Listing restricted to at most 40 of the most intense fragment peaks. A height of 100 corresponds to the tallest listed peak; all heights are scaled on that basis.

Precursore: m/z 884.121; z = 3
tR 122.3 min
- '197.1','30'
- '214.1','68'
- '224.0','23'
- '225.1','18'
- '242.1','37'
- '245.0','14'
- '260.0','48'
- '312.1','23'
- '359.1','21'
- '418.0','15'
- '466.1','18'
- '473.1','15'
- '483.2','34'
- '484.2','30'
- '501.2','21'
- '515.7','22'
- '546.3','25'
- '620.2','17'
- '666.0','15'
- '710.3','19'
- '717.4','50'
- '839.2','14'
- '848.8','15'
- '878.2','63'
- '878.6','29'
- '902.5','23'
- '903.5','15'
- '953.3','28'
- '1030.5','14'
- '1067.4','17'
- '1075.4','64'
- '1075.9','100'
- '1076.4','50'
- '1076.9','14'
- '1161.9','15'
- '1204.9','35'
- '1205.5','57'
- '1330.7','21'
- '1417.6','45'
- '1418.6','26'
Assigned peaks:
260.0 y2 +IK
546.3 y5 +QGT
902.5 y9
1030.5 y10 +K
515.7 y10²⁺
1330.7 y13 +AND
666.0 y13²⁺
1417.6 y14 +S
953.3 y18²⁺
1075.9 y20²⁺ +PF
717.4 y20³⁺
1161.9 y22²⁺ +GD
1205.5 y23²⁺ +S
242.1 b2 +QL
501.2 b5 +SGD
224.0 b2-H2O
312.1 b3-NH3
483.2 b5-H2O
214.1 a2
473.1 a5 or y14³⁺
878.2 p-H2O³⁺
1418.6 y14 iso1
Matches:
1. QLSGDPFNNFISANDKGSLVQGTIK, probability 99%
Modifications: none; Formula: C116H184N32O39; Matched intensity: 64%; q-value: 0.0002; Observed mass: 2649.341 Da; Stretches of unproven order: Q1-L2, G4-D5, P6-F7, N8-I11, A13-D15, G17-V20, Q21-T23, I24-K25

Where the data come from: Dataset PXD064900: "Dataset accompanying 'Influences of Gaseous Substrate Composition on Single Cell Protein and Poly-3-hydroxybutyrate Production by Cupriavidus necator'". Source organism: Cupriavidus necator H16. Conditions of this sample: strain: H16 (ATCC 17699); material: cell pellet; medium: defined minimal medium DSM 55 modified. Digestion enzyme: trypsin. These spectra were measured on Orbitrap Fusion Lumos. Fragments were measured at unit resolution, so match them within 0.5 m/z.